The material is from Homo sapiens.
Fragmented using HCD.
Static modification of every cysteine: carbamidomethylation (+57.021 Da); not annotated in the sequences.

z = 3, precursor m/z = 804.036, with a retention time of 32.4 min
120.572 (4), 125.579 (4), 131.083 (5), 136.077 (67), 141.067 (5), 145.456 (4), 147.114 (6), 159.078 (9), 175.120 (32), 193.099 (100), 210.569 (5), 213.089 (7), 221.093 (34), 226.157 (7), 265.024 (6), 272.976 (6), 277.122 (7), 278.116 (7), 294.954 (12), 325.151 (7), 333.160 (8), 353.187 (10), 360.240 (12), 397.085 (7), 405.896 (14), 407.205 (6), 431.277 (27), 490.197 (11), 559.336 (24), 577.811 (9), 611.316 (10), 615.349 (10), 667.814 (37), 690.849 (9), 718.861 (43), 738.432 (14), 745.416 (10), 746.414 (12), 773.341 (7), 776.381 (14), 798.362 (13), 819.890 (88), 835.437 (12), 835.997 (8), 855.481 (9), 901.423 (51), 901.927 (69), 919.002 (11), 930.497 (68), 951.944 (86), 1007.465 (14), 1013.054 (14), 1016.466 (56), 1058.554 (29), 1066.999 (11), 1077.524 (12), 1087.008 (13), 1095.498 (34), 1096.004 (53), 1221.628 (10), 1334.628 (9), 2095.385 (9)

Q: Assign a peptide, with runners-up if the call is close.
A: GYGTETYSDGGTYQGQWQAGKR - secure

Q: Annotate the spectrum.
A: y1 at 175.120; y3 at 360.240; y4 at 431.277; y5 at 559.336; y6 at 745.416; y8 at 930.497; y9 at 1058.554; y10 at 1221.628; y10++ at 611.316; y13++ at 718.861; y14++ at 776.381; y15++ at 819.890; y16++ at 901.423; y17++ at 951.944; y18++ at 1016.466; y19++ at 1066.999; y20++ at 1095.498; b2 at 221.093; b3 at 278.116; y18-H2O++ at 1007.465; b5-H2O at 490.197; a2 at 193.099; prec-NH3+++ at 798.362; internal GT-CO at 131.083; internal GT-H2O at 141.067; internal GT at 159.078; Imm-Y at 136.077; y16++ isotope at 901.927; y20++ isotope at 1096.004

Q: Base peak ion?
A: The peak at m/z 193.099 is a2: the first 2 residues (GY), charge 1+, minus CO.

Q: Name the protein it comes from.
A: Junctophilin-4 (JPH4, Q96JJ6), residues 117 to 138.

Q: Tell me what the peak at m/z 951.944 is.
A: Ion y17++ is the peak at m/z 951.944: the last 17 residues (TYSDGGTYQGQWQAGKR), charge 2+.